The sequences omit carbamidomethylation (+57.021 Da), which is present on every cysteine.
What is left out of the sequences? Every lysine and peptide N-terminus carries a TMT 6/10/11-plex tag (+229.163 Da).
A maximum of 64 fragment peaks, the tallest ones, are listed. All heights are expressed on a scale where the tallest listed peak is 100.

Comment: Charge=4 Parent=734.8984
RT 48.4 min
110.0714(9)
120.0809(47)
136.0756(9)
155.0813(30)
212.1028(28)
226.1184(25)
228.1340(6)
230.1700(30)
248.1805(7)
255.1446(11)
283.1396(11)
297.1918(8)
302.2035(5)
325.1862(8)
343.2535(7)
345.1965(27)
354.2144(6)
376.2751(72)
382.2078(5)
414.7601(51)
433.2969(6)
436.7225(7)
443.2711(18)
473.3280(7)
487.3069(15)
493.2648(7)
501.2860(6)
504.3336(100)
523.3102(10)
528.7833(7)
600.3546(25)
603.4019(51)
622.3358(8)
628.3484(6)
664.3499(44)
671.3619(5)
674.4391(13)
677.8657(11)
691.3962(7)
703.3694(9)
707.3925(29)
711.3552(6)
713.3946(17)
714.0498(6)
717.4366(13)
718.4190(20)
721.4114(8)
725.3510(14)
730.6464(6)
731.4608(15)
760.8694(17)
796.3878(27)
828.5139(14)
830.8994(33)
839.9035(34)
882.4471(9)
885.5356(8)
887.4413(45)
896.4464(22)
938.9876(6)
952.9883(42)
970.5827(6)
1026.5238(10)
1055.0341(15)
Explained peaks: imm. H at 110.0714, imm. F at 120.0809, imm. Y at 136.0756, GP internal at 155.0813, GPG internal at 212.1028, PGA internal at 226.1184, VQ internal at 228.1340, cleaved tag at 230.1700, GPGA internal at 283.1396, y3++ at 302.2035, PGAV internal at 325.1862, y1 at 376.2751, y6++ at 414.7601, y7++ at 443.2711, y2-NH3 at 487.3069, y2 at 504.3336, y3 at 603.4019, b4 at 622.3358, y4 at 674.4391, b5 at 721.4114, b11++ at 725.3510, precursor-NH3++++ at 730.6464, y5 at 731.4608, b12++ at 760.8694, b13++ at 796.3878, y6 at 828.5139, b14-H2O++ at 830.8994, b14++ at 839.9035, y7 at 885.5356, b15-H2O++ at 887.4413, b15++ at 896.4464, b16++ at 952.9883, b17++ at 1026.5238, b18++ at 1055.0341
Top hit: SSAFVQQYGDHAASLLFGPGAVQK [99%]
Theoretical neutral mass: 2935.5598 Da; Precursor error: +1.6 ppm; Share of listed intensity explained: 71%; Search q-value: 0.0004; Neutral mass: 2935.564 Da; Order not fixed by the main ion series: S1-F4, Q6-H11

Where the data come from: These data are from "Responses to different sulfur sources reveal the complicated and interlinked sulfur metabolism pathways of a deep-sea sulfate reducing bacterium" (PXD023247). Sample origin: Oceanidesulfovibrio marinus. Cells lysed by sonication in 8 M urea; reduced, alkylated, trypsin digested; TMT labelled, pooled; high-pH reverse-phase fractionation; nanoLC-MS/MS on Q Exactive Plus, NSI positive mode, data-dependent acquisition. Digestion was done with trypsin. The mass spectrometer used was Q Exactive Plus, with HCD as the fragmentation method.